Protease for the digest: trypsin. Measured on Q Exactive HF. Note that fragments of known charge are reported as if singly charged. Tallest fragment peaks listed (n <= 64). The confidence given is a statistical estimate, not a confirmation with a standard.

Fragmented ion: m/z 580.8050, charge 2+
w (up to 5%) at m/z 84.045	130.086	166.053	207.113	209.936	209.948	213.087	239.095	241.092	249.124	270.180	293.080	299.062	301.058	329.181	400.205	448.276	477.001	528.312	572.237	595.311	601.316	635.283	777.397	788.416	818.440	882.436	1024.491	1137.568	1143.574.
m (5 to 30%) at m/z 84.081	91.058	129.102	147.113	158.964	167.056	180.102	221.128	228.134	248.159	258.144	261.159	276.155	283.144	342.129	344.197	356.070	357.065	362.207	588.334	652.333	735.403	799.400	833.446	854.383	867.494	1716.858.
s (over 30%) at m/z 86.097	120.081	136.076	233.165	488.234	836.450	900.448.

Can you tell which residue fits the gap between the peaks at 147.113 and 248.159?
The spacing of 101.046 matches threonine (T), whose residue mass is 101.048.

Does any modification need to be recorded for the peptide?
Yes. To report: oxidation on M6.

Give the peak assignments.
147.113 = y1 +K | 248.159 = y2 +T | 448.276 = y4 +TV | 595.311 = y5 +M[Oxidation] | 652.333 = y6 +G | 799.400 = y7 +F | 400.205 = y7^2 | 900.448 = y8 +T | 261.159 = b2 +FI | 362.207 = b3 +T | 129.102 = y1-H2O | 130.086 = y1-NH3 | 588.334 = y6-CH4SO | 735.403 = y7-CH4SO | 836.450 = y8-CH4SO | 882.436 = y8-H2O | 344.197 = b3-H2O | 233.165 = a2 | 221.128 = internal TF-CO | 249.124 = internal TF | 84.081 = immonium K-NH3 | 86.097 = immonium L/I | 120.081 = immonium F

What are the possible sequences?
FITFGM[Oxidation]TVTK (99%)

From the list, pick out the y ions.
y1, y2, y4, y5, y6, y7 and y8.

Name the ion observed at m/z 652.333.
m/z: 652.333 | Ion: y6 | Description: the last 6 residues (GMTVTK), charge 1+

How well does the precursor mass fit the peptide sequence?
Compared with the calculated m/z (580.8046), the error amounts to +0.6 ppm.